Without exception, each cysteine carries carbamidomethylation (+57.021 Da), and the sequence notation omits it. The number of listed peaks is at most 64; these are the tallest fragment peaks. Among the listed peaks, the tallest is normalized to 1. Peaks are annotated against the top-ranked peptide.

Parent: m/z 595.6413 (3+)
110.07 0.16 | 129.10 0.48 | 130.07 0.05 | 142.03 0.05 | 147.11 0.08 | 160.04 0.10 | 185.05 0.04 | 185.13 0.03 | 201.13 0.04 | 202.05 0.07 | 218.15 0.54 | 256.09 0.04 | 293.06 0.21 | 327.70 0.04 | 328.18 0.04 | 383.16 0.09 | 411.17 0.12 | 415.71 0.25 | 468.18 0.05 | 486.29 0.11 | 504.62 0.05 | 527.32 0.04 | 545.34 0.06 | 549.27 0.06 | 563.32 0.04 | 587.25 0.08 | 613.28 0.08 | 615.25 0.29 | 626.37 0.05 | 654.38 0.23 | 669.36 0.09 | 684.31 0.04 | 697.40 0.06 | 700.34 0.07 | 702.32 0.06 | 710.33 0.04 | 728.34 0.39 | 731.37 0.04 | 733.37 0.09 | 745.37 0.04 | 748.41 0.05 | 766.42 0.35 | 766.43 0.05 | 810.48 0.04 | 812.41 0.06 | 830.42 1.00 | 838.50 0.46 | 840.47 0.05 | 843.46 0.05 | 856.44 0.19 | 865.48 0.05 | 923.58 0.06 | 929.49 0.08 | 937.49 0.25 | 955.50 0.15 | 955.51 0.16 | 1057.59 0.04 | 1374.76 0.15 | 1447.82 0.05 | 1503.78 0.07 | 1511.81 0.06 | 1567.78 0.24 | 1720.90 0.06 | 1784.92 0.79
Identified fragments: 147.11 y1 +K, 218.15 y2 +A, 733.37 y6, 830.42 y7 +P, 415.71 y7++, 929.49 y8 +V, 1057.59 y9 +K, 1374.76 y12 +GFL, 1511.81 y13 +H, 411.17 b4, 468.18 b5 +G, 615.25 b6 +F, 728.34 b7 +L, 856.44 b8 +K, 955.50 b9 +V, 1567.78 b14, 129.10 y1-H2O, 766.42 y7-CH4SO, 812.41 y7-H2O, 1447.82 y13-CH4SO, 185.05 b2-H2O, 256.09 b3-H2O, 710.33 b7-H2O, 937.49 b9-H2O, 1503.78 b14-CH4SO, 383.16 a4, 587.25 a6, 700.34 a7, 1784.92 precursor, 613.28 internal PPRM(ox)D, 684.31 internal PPRM(ox)DA, 110.07 Imm-H
Candidate sequences:
  DSAHGFLKVPPRM(ox)DAK (confident)
Chemical formula: C78H125N23O23S
Monoisotopic mass: 1783.9039 Da
Error: -1.0 ppm
Matched intensity: 71%
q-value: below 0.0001
Protein: Serotransferrin (TF, P02787)
Location: 316-331
Organism: Homo sapiens
Neutral mass: 1783.902 Da

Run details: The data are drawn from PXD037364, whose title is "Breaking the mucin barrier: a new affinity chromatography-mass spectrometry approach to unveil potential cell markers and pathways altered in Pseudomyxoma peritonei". Species listed for the study: Homo sapiens and Trypanosoma cruzi cruzi. Cleavage enzyme: trypsin. The peptides were measured on TripleTOF 6600.